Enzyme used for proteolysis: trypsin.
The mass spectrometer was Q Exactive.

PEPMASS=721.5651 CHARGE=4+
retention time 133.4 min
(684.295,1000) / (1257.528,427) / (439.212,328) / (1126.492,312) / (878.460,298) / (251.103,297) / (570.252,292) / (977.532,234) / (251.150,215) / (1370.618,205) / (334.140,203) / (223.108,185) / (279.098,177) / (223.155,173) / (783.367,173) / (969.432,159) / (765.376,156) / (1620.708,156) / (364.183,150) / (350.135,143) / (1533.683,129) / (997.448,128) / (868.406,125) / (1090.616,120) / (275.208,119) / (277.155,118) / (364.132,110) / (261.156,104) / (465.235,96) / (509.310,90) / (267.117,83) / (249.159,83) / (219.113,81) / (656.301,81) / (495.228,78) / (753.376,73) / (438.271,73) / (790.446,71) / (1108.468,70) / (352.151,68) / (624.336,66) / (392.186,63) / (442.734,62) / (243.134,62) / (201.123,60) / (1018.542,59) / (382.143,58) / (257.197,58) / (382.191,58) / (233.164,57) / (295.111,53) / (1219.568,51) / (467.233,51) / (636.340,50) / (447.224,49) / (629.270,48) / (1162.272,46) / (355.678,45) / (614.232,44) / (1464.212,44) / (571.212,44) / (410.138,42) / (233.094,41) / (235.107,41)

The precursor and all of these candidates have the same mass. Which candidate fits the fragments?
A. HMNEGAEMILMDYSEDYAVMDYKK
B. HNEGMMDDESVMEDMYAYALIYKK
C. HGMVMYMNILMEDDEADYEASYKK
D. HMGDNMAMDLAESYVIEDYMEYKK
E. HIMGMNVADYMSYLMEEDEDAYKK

Selected: E, HIMGMNVADYMSYLMEEDEDAYKK.

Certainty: firm
Explained peaks: internal SY-CO 223.108, a2 223.155, internal SY-H2O 233.094, internal AY 235.107, internal YL-CO 249.159, internal SY 251.103, b2 251.150, y2-H2O 257.197, internal YM-CO 267.117, y2 275.208, internal YL 277.155, internal DY 279.098, internal YM 295.111, b6-NH3^2 334.140, internal ADY 350.135, internal YMS-H2O 364.132, b3-H2O 364.183, internal YMS 382.143, b3 382.191, b7^2 392.186, internal DYM 410.138, y3 438.271, b4 439.212, internal MSYL 495.228, y4 509.310, b5 570.252, y5 624.336, y10^2 629.270, a6 656.301, b6 684.295, y6 753.376, b7 783.367, y7 868.406, b9 969.432, y8 997.448, y9 1126.492, y10 1257.528, y11 1370.618, y12 1533.683, y13 1620.708